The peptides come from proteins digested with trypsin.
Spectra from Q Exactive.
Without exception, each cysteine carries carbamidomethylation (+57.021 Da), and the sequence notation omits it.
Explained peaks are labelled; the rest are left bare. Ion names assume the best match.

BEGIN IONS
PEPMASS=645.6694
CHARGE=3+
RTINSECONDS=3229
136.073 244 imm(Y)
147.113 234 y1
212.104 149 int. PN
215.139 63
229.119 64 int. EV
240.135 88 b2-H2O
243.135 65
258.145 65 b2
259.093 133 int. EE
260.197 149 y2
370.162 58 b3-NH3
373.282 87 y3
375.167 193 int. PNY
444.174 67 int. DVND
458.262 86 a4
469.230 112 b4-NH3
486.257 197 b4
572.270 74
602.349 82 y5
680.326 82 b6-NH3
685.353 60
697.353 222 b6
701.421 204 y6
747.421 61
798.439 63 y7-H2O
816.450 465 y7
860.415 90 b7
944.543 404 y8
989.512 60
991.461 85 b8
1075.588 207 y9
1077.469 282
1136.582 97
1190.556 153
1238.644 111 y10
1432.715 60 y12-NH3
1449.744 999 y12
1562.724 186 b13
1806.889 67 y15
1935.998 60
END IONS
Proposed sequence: KEEVPNYMKDVNDLLK
P(correct): 99%
Alternative assignments: none in contention
Modified residues: none | Mass error: +2.3 ppm | Cleavages seen: 12 of 15 | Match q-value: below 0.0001 | From protein: glycerophosphodiester phosphodiesterase (glpQ, A0AAE6IW36) | Precursor neutral mass: 1933.986 Da